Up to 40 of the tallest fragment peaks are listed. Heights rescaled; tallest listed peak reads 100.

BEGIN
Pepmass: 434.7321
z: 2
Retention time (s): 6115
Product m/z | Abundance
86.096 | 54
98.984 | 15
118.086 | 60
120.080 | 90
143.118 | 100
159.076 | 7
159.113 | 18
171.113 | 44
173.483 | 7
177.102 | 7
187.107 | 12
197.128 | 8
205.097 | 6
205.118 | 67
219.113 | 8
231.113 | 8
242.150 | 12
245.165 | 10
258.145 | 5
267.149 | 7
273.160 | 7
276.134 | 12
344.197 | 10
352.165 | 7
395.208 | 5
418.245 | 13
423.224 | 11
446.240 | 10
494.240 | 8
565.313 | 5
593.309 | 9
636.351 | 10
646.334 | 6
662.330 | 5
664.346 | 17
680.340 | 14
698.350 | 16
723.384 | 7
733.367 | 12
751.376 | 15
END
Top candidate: GLAGFFASV (almost certain, 99%)
Modified residues: none
Calculated mass: 867.4491 Da
Precursor mass error: +0.7 ppm
Protein: Equilibrative nucleoside transporter 1 (SLC29A1, Q99808)
Residues: 181-189
Matched peaks: 143.118 a(2) | 120.080 immonium F | 205.118 y(2) | 118.086 y(1) | 86.096 immonium L/I | 171.113 b(2) | 664.346 b(7) | 698.350 y(7) | 751.376 b(8) | 680.340 y(7)-H2O | 418.245 a(5) | 276.134 int(AGF) | 187.107 y(2)-H2O | 733.367 b(8)-H2O | 242.150 b(3) | 423.224 y(4) | 636.351 a(7) | 446.240 b(5) | 593.309 b(6) | 219.113 int(FA) | 352.165 int(GFF) | 159.076 int(AS) | 177.102 int(GF-CO) | 723.384 a(8) | 205.097 int(GF) | 646.334 b(7)-H2O | 258.145 y(3)-H2O | 565.313 a(6)

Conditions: Sample species: Homo sapiens. Recorded for this sample: run type: fraction series; strain: SK-N-MC expressing HLA-A*02:01; material: cells; health: Ewing sarcoma; treatment: interferon gamma; dose: 100 IU/mL; time: 24 h; extract: HLA class I peptides (bb7.2 immunoprecipitation); fraction: 6. No enzymatic digestion preceded the measurement of these peptides. The instrument in this experiment was Orbitrap Fusion; ions were fragmented by HCD.